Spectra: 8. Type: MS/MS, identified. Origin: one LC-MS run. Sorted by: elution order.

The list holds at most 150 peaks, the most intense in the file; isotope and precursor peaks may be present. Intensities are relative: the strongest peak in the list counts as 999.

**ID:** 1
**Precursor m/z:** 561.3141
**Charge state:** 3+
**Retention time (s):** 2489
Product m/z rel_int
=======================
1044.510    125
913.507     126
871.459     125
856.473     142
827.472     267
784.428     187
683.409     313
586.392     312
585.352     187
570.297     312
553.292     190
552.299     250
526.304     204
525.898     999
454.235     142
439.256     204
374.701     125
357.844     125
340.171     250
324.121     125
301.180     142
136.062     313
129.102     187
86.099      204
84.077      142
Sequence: EGLRNITAGANPIEVK
Assignment confidence: 0.90
Molecular formula: C72H124N22O24 | Intensity explained: 43%
Identified fragments: 683.409 (b6), 570.297 (b5), 827.472 (y8), 552.299 (b5-H2O), 86.099 (imm. L/I), 439.256 (internal PIEV), 553.292 (b5-NH3), 129.102 (y1-H2O), 585.352 (y5), 784.428 (b7), 454.235 (internal NPIE)

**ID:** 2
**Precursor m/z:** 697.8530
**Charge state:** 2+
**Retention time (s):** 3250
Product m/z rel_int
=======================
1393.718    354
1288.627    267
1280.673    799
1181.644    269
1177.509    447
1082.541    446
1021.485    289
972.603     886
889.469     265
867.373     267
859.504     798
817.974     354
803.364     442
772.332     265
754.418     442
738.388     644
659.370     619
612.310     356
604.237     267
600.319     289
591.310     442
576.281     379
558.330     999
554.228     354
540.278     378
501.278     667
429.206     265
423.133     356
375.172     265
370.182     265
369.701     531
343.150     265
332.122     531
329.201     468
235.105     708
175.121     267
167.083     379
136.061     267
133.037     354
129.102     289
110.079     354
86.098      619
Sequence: DFC(cam)ISITPSNLK
Assignment confidence: 0.90
Molecular formula: C61H99N15O20S | Intensity explained: 33%
Identified fragments: 558.330 (y5), 972.603 (y9), 859.504 (y8), 235.105 (a2), 86.098 (imm. L/I), 659.370 (y6), 754.418 (y7-H2O), 423.133 (b3), 129.102 (y1-H2O), 1021.485 (b9)

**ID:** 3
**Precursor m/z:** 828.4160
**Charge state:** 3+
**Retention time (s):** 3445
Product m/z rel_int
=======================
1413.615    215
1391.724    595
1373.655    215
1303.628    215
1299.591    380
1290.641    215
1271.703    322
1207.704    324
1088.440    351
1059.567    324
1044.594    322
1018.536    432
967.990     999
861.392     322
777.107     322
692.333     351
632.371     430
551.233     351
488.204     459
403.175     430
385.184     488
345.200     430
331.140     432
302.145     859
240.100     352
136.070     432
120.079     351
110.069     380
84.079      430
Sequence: FNSVTPGFIETDMNANLKDELK
Assignment confidence: 0.90
Molecular formula: C109H171N27O37S | Intensity explained: 37%
Identified fragments: 967.990 (y17 2+), 1391.724 (y12), 331.140 (b3-H2O), 1018.536 (y18 2+), 632.371 (y5), 120.079 (imm. F), 1059.567 (y19-NH3 2+), 1044.594 (y9), 1290.641 (y11), 1373.655 (y12-H2O)

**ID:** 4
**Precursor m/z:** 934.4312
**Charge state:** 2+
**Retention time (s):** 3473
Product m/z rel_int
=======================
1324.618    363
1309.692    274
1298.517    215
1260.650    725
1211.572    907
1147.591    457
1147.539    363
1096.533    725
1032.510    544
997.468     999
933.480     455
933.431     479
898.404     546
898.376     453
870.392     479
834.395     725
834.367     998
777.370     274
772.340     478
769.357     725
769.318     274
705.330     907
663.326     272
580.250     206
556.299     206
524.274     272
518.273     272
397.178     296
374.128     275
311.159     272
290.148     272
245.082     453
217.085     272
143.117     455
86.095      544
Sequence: GIEDELDVVEGM(ox)QFDR
Assignment confidence: 0.90
Molecular formula: C78H122N20O31S | Intensity explained: 48%
Identified fragments: 997.468 (y8), 705.330 (y6-CH4SO), 1211.572 (y10), 1096.533 (y9), 86.095 (imm. L/I), 1032.510 (y9-CH4SO), 772.340 (b7), 143.117 (a2), 898.376 (y7), 1147.539 (y10-CH4SO), 1324.618 (y11), 397.178 (b4-H2O), 374.128 (internal EDE), 769.318 (y6), 290.148 (y2)

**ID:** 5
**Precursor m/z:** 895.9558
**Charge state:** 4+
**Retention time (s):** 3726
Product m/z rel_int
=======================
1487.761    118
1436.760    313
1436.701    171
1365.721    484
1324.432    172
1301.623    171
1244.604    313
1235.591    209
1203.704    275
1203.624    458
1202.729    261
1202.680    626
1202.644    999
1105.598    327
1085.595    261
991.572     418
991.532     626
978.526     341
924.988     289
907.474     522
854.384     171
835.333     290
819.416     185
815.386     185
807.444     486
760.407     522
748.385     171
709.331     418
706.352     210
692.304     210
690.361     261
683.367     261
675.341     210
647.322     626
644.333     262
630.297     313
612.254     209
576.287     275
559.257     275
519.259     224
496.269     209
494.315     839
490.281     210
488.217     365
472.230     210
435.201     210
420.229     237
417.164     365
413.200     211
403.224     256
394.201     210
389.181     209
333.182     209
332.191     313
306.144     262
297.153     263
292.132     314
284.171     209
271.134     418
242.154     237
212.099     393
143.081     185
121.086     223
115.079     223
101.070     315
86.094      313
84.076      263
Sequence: VAQHAAAIFAIGTC(cam)SSFGGVQAAYPNPSNAQPLHK
Assignment confidence: 0.90
Molecular formula: C159H242N46O47S | Intensity explained: 35%
Identified fragments: 1202.644 (y11), 494.315 (y4), 991.532 (y9), 807.444 (y7), 1365.721 (y12), 1105.598 (y10), 101.070 (imm. Q), 292.132 (internal SFG), 86.094 (imm. L/I), 1244.604 (y24 2+), 924.988 (y18 2+), 306.144 (internal AAY), 683.367 (y12 2+), 242.154 (internal AIG), 472.230 (internal YPNP), 706.352 (b14 2+), 284.171 (y2), 496.269 (y9 2+), 1235.591 (y24-H2O 2+), 1436.701 (y13)

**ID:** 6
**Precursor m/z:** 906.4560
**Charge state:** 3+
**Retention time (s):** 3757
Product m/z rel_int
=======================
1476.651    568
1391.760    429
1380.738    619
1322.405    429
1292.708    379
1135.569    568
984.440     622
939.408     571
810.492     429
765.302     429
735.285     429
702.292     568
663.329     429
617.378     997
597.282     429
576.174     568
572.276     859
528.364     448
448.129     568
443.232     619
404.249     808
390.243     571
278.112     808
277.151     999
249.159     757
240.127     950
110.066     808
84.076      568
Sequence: YILSEC(cam)M(ox)ASVGVVGNEDFINVSIGK
Assignment confidence: 0.90
Molecular formula: C118H189N29O40S2 | Intensity explained: 32%
Identified fragments: 277.151 (b2), 617.378 (y6), 404.249 (y4), 249.159 (a2), 984.440 (b8), 390.243 (b3), 1391.760 (y13), 1292.708 (y12)

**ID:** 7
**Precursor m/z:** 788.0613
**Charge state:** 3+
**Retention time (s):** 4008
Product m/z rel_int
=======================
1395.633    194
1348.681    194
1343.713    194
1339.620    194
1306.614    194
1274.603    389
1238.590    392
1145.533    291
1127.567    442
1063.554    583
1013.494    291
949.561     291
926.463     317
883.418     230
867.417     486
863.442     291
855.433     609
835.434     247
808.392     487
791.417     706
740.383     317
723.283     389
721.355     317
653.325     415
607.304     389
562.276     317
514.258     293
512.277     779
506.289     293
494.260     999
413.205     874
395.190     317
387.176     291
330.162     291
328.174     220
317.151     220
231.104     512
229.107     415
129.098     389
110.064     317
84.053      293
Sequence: ETVTVVPGASFFNSADSFAM(ox)IR
Assignment confidence: 0.90
Molecular formula: C105H160N26O34S | Intensity explained: 43%
Identified fragments: 413.205 (b4-H2O), 512.277 (b5-H2O), 791.417 (y7-CH4SO), 855.433 (y7), 231.104 (b2), 867.417 (y16 2+), 1127.567 (y10), 607.304 (internal PGASFF), 1274.603 (y11), 740.383 (y6), 926.463 (y8), 506.289 (y4), 330.162 (b3), 1013.494 (y9)

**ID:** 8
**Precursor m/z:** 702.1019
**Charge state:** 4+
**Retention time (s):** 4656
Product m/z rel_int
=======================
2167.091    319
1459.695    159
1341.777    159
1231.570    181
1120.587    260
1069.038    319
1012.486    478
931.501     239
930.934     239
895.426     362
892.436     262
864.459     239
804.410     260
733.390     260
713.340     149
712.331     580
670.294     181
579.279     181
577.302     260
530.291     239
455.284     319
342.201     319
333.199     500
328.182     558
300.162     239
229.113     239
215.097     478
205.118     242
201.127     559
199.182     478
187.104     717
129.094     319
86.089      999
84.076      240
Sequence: DVLIDILYAGIC(cam)HSDIHSAYSEWK
Assignment confidence: 0.90
Molecular formula: C127H189N31O39S | Intensity explained: 46%
Identified fragments: 187.104 (a2), 712.331 (y5), 328.182 (b3), 333.199 (y2), 215.097 (b2), 1012.486 (y17 2+), 895.426 (y15 2+), 1069.038 (y18 2+), 733.390 (b13-H2O 2+), 1120.587 (y9), 864.459 (y22 3+), 930.934 (y16 2+), 1459.695 (y12), 713.340 (y5 13C)

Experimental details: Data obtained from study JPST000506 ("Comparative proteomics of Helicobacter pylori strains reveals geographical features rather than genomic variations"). The peptides come from proteins digested with trypsin.